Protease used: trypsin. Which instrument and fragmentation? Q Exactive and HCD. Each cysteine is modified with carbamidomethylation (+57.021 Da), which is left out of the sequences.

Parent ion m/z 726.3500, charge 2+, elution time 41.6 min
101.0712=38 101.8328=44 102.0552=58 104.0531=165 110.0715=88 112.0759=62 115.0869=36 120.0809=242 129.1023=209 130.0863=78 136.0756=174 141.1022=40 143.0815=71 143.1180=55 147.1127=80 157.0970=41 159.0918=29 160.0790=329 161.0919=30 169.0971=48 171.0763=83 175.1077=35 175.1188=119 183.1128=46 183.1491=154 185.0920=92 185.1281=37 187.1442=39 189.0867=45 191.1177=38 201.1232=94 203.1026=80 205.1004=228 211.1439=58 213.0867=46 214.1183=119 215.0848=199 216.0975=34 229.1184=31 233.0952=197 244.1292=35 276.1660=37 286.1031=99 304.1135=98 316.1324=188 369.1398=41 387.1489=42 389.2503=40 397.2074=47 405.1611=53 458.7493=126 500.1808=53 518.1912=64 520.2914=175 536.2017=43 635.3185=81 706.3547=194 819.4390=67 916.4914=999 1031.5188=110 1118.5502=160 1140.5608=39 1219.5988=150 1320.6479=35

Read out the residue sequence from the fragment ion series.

From precursor m/z 726.3500 and charge 2+, the neutral mass comes to 1450.685 Da.

The y ladder begins at 19.018 (water plus a proton) and is read from the C-terminus:
y1 175.1188: +156.1010 = R
y2 276.1660: +101.0472 = T
y3 389.2503: +113.0843 = L/I
y4 520.2914: +131.0411 = M
y5 635.3185: +115.0271 = D
y6 706.3547: +71.0362 = A
y7 819.4390: +113.0843 = L/I
y8 916.4914: +97.0524 = P
y9 1031.5188: +115.0274 = D
y10 1118.5502: +87.0314 = S
y11 1219.5988: +101.0486 = T
y12 1320.6479: +101.0491 = T
Last y ion to whole peptide (MH+): 131.04 = M

b ladder (N-terminus first), start = proton (1.007):
b2 233.0952: +232.0879 = a gap that fits M + T (order open)
b ion 536.2017: +303.1065 = an unread stretch

Matched peptide: MTTSDPIADMLTR. Calculated mass: 1450.680 Da. The ladders do not distinguish L from I.

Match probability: 99%
Fragment annotation:
imm M	104.0531
internal-TS-CO	161.0919
internal-TS-H2O	171.0763
internal-TT-CO	175.1077
y1	175.1188
internal-PI-CO	183.1491
internal-DP-CO	185.0920
internal-IA	185.1281
internal-TS	189.0867
internal-TT	203.1026
a2	205.1004
internal-PI	211.1439
internal-DP	213.0867
b2-H2O	215.0848
b2	233.0952
y2	276.1660
internal-TSD-H2O	286.1031
internal-TSD	304.1135
b3-H2O	316.1324
y3	389.2503
internal-DPIA	397.2074
internal-TTSD	405.1611
y8(2+)	458.7493
b5-H2O	518.1912
y4	520.2914
b5	536.2017
y5	635.3185
y6	706.3547
y7	819.4390
y8	916.4914
y9	1031.5188
y10	1118.5502
y11	1219.5988
y12	1320.6479